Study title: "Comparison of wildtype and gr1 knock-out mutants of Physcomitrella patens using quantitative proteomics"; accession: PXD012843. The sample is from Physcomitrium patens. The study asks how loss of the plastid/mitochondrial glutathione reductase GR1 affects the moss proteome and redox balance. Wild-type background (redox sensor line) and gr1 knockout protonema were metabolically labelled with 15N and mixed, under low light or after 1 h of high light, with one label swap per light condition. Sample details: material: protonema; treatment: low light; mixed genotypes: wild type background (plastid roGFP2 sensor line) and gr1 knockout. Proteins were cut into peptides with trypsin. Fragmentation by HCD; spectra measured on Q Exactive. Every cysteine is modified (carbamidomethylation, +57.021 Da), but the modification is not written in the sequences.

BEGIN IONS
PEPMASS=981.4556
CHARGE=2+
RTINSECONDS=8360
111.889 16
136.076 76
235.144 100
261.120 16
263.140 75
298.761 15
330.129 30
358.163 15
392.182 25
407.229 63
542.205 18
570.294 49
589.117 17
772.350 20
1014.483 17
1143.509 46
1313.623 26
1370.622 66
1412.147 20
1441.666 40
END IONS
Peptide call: YVEEAGGLELESDYPYK, 99%
Modifications: none
Formula: C89H128N18O32
Calculated mass: 1960.8942 Da
Error: +1.2 ppm
Share of listed intensity explained: 86%
Backbone bonds with an ion: 10 of 16
Precursor neutral mass: 1960.897 Da
Annotation:
imm Y	136.076
a2	235.144
b2	263.140
internal EEA	330.129
internal VEE	358.163
b3	392.182
y3	407.229
y4	570.294
y6	772.350
y8	1014.483
y9	1143.509
y11	1313.623
y12	1370.622
y13	1441.666